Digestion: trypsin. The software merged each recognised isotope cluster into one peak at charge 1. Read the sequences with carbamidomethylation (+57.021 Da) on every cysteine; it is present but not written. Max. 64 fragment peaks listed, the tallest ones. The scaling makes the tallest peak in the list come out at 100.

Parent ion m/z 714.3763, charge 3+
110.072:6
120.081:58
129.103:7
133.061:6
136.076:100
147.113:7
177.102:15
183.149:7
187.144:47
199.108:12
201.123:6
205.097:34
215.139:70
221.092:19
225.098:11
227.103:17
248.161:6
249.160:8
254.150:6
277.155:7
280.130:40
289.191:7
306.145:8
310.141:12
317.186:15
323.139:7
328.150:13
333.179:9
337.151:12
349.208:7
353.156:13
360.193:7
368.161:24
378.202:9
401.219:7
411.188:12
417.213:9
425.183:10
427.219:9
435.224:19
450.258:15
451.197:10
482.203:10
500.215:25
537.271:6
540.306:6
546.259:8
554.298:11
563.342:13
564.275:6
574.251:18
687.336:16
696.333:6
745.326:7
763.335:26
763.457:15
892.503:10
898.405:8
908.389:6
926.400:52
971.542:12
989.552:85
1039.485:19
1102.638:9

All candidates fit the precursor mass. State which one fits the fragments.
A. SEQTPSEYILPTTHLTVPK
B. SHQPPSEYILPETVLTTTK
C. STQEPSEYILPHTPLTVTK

B
Matched b and y ion counts: 1 for A, 14 for B and 2 for C.

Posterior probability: 0.99
Peak annotations:
- 110.072: H immonium
- 129.103: y1-H2O
- 136.076: Y immonium
- 147.113: y1
- 225.098: b2
- 248.161: y2
- 310.141: PET-H2O internal
- 328.150: PET internal
- 349.208: y3
- 353.156: b3
- 411.188: PPSE internal
- 427.219: PETV internal
- 450.258: y4
- 540.306: PETVL internal
- 563.342: y5
- 574.251: PPSEY internal
- 687.336: PPSEYI internal
- 745.326: b7-H2O
- 763.335: b7
- 763.457: y7
- 892.503: y8
- 898.405: a8
- 908.389: b8-H2O
- 926.400: b8
- 971.542: y9-H2O
- 989.552: y9
- 1039.485: b9
- 1102.638: y10